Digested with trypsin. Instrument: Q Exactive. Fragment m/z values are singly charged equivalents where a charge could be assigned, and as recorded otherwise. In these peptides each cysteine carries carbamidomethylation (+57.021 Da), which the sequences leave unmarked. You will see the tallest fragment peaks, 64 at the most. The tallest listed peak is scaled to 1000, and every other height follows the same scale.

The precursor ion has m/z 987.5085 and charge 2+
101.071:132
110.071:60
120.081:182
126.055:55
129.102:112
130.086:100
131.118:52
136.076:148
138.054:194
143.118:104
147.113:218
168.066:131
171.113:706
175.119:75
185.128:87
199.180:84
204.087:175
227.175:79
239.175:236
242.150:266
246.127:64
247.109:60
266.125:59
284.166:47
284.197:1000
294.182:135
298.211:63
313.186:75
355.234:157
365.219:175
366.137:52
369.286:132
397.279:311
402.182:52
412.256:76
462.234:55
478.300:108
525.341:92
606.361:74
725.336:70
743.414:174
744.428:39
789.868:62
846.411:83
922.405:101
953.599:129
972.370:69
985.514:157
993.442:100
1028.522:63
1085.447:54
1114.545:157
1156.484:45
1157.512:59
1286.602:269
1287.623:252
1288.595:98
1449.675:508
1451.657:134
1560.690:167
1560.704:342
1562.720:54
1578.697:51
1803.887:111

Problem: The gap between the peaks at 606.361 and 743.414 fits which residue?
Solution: The residue mass of histidine (H) is 137.059, which matches the gap of 137.053.

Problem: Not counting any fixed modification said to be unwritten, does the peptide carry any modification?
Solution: No reportable modification.

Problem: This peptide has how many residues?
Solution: 17 residues.

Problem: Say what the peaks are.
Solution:
- y1, 147.113
- y2, 294.182
- y3, 365.219
- y4, 478.300
- y5, 606.361
- y6, 743.414
- y8, 985.514
- y9, 1114.545
- y11, 1286.602
- y12, 1449.675
- y12 2+, 725.336
- y15, 1803.887
- b2, 171.113
- b3, 284.197
- b4, 397.279
- b5, 525.341
- y1-H2O, 129.102
- y1-NH3, 130.086
- y13-NH3, 1560.704
- a2, 143.118
- a4, 369.286
- int. AL, 185.128
- int. LL-CO, 199.180
- int. LL, 227.175
- int. LQ, 242.150
- int. QH, 266.125
- int. ALL, 298.211
- int. QLA, 313.186
- int. LLQ, 355.234
- int. LQYG, 462.234
- imm. Q, 101.071
- imm. H, 110.071
- imm. F, 120.081
- imm. Y, 136.076

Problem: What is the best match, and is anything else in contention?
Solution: VALLQYGDENQHQLAFK [very high]

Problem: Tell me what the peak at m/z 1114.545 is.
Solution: m/z 1114.545: y9, the last 9 residues (ENQHQLAFK), charge 1+.